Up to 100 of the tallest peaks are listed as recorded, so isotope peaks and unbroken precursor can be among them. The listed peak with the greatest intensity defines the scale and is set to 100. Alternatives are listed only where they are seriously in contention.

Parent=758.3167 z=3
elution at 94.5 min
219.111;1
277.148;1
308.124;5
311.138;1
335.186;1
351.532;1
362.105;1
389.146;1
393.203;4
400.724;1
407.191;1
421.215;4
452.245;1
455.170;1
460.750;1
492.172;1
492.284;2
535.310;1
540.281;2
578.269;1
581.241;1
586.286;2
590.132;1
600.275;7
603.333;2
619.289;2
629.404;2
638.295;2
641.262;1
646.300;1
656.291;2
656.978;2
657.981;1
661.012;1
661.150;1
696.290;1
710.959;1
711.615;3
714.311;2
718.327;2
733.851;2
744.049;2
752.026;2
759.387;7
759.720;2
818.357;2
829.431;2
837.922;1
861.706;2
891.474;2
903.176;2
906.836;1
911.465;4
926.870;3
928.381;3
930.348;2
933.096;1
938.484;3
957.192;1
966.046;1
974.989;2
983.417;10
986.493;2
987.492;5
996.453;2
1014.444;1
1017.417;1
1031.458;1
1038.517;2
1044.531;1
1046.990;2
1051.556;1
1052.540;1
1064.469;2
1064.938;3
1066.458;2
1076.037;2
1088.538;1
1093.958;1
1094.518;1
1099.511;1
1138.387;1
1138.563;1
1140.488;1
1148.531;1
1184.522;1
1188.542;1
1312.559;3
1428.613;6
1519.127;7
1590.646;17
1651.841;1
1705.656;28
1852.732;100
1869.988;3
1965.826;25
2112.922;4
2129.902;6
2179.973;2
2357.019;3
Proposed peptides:
1. SGYIFDYDYYRDDFYDR: 99%
Mods: none | Chemical formula: C106H133N23O34 | Calculated mass: 2271.9385 Da | Error: -4.5 ppm | Matched intensity: 56% | Backbone bonds with an ion: 8 of 16 | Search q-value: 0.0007 | Species: Homo sapiens | Observed mass: 2271.928 Da | Cleavage: one end was not made by the enzyme | Residues whose order the peaks leave open: S1-G2, Y9-D13, F14-R17
Fragment ions: [(308.124, "b3"), (311.138, "internal FY"), (421.215, "b4"), (600.275, "y4"), (714.311, "y10^2"), (926.870, "y13^2"), (983.417, "y14^2"), (1064.938, "y15^2"), (1312.559, "y9"), (1590.646, "y11"), (1705.656, "y12"), (1852.732, "y13"), (1965.826, "y14")]

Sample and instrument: In terms of species, the sample is from Homo sapiens. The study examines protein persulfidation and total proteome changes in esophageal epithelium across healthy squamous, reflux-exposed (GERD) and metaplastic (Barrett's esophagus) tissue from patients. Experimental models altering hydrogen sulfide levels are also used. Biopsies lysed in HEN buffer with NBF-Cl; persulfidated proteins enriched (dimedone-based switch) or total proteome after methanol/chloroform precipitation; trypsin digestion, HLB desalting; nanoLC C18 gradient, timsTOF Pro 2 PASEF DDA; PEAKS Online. Sample conditions: material: esophageal biopsy. The digestion used trypsin. The mass spectrometer was timsTOF Pro 2.